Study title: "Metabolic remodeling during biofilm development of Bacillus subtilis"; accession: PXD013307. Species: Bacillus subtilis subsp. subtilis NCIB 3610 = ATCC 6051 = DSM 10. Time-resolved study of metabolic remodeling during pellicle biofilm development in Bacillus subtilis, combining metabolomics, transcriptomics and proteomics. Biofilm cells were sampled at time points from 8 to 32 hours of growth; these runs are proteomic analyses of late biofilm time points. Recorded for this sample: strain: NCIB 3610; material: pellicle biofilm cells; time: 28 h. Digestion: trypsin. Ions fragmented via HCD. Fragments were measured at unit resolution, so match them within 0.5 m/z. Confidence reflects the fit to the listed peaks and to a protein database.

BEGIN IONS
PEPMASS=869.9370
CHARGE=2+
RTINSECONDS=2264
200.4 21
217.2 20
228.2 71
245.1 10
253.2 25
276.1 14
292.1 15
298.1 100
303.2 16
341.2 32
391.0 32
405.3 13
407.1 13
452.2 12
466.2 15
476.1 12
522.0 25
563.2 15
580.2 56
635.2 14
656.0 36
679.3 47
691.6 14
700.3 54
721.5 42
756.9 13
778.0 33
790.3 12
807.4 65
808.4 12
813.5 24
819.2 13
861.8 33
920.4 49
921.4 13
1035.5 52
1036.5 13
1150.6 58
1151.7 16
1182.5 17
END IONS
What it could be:
1. IALMC(cam)DDIQVNYRK	99%
PTMs: carbamidomethylation on C5 | Calculated monoisotopic mass: 1737.8542 Da | Precursor error: +3.0 ppm | Matched intensity: 59% | Bond coverage: 12 of 13 | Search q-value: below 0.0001 | Residues whose order the peaks leave open: R13-K14
Peak labels: y2+ = 303.2, y3+ = 466.2, y4+ = 580.2, y5+ = 679.3, y6+ = 807.4, y7+ = 920.4, y8+ = 1035.5, y9+ = 1150.6, y10++ = 656.0, y11++ = 721.5, y12++ = 778.0, y13++ = 813.5, b3+ = 298.1, b7+ = 819.2, y4-NH3+ = 563.2, y6+ M+1 = 808.4, y7+ M+1 = 921.4, y8+ M+1 = 1036.5, y9+ M+1 = 1151.7